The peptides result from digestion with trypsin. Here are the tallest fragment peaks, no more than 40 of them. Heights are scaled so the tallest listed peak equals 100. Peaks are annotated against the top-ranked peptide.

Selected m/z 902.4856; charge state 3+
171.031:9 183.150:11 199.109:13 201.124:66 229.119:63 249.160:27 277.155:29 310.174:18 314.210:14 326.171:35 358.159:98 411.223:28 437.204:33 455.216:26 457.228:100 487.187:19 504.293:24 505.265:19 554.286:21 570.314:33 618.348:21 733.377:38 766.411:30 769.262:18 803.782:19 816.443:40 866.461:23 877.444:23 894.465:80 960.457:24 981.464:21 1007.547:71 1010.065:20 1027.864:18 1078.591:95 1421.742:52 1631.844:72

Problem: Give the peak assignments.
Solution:
  457.23 b4
  358.16 b3
  1078.59 y9
  894.47 y7
  1631.84 y14
  1007.55 y8
  201.12 a2
  229.12 b2
  1421.74 y12
  816.44 y14++
  733.38 b6
  326.17 internal-VEP
  570.31 b5
  766.41 y6
  277.16 internal-LY
  411.22 y3
  249.16 internal-LY-CO
  455.22 internal-EPID
  877.44 y7-NH3
  505.27 internal-EVLY
  310.17 y2

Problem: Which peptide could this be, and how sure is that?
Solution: DIEVLYLVEPIDEVAIQNLQTYK, very strong

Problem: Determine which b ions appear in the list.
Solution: b2, b3, b4, b5 and b6.